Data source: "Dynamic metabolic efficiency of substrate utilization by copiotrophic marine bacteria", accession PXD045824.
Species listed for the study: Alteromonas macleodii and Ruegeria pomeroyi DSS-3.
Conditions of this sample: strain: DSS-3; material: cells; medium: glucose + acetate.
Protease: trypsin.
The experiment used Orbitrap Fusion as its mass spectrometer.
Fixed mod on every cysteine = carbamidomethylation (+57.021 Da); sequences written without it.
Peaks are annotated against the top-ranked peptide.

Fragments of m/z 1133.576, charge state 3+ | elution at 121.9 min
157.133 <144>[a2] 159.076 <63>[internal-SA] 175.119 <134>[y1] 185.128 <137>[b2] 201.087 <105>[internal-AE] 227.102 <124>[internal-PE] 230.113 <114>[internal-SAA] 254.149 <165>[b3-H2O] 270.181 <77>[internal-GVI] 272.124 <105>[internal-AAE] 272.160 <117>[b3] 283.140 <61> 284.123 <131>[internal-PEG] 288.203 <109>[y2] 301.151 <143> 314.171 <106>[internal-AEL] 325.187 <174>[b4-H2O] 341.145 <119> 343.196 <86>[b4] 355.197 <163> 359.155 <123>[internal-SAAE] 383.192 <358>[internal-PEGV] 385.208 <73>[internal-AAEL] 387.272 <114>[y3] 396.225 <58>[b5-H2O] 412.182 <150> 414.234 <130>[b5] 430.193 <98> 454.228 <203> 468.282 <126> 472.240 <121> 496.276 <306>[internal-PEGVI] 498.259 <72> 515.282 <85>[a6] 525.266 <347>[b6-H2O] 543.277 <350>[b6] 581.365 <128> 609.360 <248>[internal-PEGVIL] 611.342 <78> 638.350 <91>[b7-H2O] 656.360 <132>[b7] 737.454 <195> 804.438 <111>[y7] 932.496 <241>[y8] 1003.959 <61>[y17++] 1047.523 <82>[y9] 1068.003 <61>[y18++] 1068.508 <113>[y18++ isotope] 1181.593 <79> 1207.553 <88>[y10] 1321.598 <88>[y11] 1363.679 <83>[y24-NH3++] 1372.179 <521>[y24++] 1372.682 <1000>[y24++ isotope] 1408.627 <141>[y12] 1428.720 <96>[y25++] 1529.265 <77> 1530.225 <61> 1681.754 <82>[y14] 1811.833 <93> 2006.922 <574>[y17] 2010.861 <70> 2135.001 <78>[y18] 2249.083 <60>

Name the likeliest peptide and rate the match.
1. ALSAAELPEGVILKPVECLSNCDQGCSIVLR | high

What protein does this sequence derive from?
Metal-binding protein (SPO2861, Q5LPI7, Ruegeria pomeroyi), residues 43 to 73.

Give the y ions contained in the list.
y1, y2, y3, y7, y8, y9, y10, y11, y12, y14, y17, y18, y24 and y25.